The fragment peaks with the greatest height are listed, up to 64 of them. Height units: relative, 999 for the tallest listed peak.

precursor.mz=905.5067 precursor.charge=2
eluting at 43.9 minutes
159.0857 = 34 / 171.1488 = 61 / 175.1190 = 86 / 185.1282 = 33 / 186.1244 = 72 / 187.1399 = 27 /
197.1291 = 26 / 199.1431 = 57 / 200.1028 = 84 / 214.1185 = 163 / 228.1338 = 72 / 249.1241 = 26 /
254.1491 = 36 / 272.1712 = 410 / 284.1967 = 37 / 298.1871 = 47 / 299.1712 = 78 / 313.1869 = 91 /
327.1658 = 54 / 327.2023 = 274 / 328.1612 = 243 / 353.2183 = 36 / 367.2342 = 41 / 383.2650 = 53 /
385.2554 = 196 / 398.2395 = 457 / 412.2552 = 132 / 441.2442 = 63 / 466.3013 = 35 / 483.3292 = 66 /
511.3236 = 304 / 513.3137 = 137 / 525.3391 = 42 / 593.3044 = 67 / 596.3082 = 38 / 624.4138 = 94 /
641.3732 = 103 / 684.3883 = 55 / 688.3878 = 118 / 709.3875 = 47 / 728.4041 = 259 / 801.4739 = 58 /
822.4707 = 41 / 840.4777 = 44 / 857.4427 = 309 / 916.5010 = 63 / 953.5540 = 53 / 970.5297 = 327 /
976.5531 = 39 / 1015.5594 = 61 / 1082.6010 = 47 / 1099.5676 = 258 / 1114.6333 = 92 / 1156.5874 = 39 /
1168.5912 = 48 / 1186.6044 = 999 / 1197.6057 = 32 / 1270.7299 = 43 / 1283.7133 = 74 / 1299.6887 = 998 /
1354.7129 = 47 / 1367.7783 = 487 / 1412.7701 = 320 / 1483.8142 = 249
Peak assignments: y1 +R at 175.1190 | y2 +P at 272.1712 | y3 +L at 385.2554 | y5 +GA at 513.3137 | y6 +Q at 641.3732 | y7 +S at 728.4041 | y8 +E at 857.4427 | y9 +L at 970.5297 | y10 +E at 1099.5676 | y11 +S at 1186.6044 | y12 +I at 1299.6887 | y13 +I at 1412.7701 | y14 +A at 1483.8142 | b2 +VV at 199.1431 | b3 +Q at 327.2023 | b4 +A at 398.2395 | b5 +I at 511.3236 | b6 +I at 624.4138 | b8 +SE at 840.4777 | b10 +LE at 1082.6010 | b13 +SQG at 1354.7129 | y11-H2O at 1168.5912 | b8-H2O at 822.4707 | a2 at 171.1488 | a5 at 483.3292 | int. AI at 185.1282 | int. QA at 200.1028 | int. VQ at 228.1338 | int. VQA at 299.1712 | int. QAI at 313.1869 | int. VQAI at 412.2552
Assignment: VVQAIISELESQGALPR
Chance of being right: 0.99
Lower-ranked matches: none
Molecular formula: C79H136N22O26
Theoretical neutral mass: 1808.9996 Da
Precursor mass error: -0.4 ppm
Matched intensity: 74%
Backbone bonds with an ion: 15 of 16
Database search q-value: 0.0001
Order not shown by the fragments: none

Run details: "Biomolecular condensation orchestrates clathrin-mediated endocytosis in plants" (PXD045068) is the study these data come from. Origin (species): Arabidopsis thaliana. The study asks how the disordered TPLATE complex subunits AtEH1 and AtEH2 drive biomolecular condensation during clathrin-mediated endocytosis in plants. Proximity labelling with AtEH1 fused to TurboID in Arabidopsis cell suspension cultures identified proximal proteins, compared against a large set of TurboID experiments with unrelated baits. The sample: strain: PSB-D; material: cell suspension culture. Peptides were generated by digestion with trypsin. The instrument in this experiment was Q Exactive.